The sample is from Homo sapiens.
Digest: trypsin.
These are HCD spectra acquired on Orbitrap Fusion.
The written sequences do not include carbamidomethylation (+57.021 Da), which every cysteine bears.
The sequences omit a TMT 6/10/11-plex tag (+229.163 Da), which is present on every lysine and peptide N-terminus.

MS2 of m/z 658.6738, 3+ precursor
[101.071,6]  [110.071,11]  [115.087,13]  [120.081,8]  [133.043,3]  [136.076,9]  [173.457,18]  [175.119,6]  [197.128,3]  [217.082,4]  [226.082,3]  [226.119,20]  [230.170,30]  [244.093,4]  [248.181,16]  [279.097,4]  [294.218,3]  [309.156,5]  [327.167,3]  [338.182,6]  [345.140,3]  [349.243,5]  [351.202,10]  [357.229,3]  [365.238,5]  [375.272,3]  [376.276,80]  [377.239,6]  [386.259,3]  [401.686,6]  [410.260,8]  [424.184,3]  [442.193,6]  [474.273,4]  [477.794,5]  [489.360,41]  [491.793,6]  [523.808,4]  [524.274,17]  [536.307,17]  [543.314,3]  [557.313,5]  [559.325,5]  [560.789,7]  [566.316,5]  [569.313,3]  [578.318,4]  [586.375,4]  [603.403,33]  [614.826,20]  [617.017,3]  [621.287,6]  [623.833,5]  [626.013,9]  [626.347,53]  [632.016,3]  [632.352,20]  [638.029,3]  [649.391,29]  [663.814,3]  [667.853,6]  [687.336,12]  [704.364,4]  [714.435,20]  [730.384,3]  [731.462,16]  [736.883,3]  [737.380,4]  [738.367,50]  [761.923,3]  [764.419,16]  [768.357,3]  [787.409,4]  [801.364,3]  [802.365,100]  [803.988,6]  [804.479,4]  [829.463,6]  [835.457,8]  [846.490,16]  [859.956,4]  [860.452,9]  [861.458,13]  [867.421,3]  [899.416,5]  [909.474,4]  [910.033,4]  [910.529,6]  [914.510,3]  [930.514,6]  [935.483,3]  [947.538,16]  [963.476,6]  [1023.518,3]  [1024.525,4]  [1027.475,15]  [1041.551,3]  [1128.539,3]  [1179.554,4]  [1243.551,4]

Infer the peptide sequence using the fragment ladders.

With m/z 658.6738 and charge 3+, the precursor has a neutral mass of 1973.000 Da.

Take water plus a proton (19.018) as the start and read the y series from the C-terminus:
y1 376.276: +357.258 = K(+229.16)
y2 489.360: +113.084 = L/I
y3 603.403: +114.043 = N
y4 731.462: +128.059 = Q
y5 846.490: +115.028 = D
y6 947.538: +101.048 = T
Mass difference, last y ion to MH+: 1026.47 = an unread stretch

b ions: N-terminus first, starting mass one proton (1.007):
b1 377.239: +376.232 = F with the terminal +229.16
b2 524.274: +147.035 = M(+15.99)
b3 687.336: +163.062 = Y
b4 802.365: +115.029 = D
b5 899.416: +97.051 = P
b6 1027.475: +128.059 = Q
b8 1243.551: +216.076 = tentatively D + T, or E + S, order unknown

Sequence matched: FM[+15.9949]YDPQTDQNIK (theoretical mass 1972.997 Da). The steps do not tell L from I, so the letters chosen there are not shown by the ladders.

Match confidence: very strong, 99%
Peak assignments:
- imm(Q), 101.071
- imm(F), 120.081
- imm(Y), 136.076
- internal-TD, 217.082
- internal-PQ, 226.119
- whole tag, 230.170
- internal-DQ, 244.093
- internal-YD, 279.097
- internal-PQT-H2O, 309.156
- internal-PQT, 327.167
- internal-QTD, 345.140
- a1, 349.243
- y1, 376.276
- b1, 377.239
- internal-DPQT, 442.193
- y6(2+), 474.273
- y2, 489.360
- b2, 524.274
- y8-NH3(2+), 578.318
- y3-NH3, 586.375
- y3, 603.403
- b3, 687.336
- y4-NH3, 714.435
- y4, 731.462
- b4-CH4SO, 738.367
- b4, 802.365
- y5-NH3, 829.463
- y5, 846.490
- b5, 899.416
- y6-NH3, 930.514
- y6, 947.538
- b6-CH4SO, 963.476
- b6, 1027.475
- b8-CH4SO, 1179.554
- b8, 1243.551